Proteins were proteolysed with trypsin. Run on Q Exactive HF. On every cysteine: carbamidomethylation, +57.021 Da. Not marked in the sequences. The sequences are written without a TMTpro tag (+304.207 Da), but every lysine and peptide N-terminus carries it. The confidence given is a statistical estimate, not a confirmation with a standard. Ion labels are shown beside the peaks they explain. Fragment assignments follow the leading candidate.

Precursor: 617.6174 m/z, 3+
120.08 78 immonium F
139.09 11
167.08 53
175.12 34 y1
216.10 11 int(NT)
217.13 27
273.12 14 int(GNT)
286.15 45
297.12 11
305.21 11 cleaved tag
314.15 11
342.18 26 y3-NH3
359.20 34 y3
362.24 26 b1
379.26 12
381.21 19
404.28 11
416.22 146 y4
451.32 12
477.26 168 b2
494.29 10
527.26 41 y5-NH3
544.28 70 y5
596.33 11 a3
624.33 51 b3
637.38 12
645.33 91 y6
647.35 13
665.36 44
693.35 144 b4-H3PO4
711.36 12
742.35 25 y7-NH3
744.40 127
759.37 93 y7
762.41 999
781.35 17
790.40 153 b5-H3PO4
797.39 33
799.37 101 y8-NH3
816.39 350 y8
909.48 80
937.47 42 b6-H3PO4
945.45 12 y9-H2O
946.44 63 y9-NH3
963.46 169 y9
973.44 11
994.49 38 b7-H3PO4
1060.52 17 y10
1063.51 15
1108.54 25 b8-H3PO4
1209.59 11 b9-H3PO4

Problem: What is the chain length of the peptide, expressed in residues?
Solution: Its length is 14 residues.

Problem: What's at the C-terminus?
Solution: Arginine (R)

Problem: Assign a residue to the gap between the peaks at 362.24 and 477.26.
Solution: It works out to 115.02, which fits aspartate (D) (residue mass 115.03).

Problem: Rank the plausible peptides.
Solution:
1) GDFS(+79.97)PFGNTQGPSR (very strong)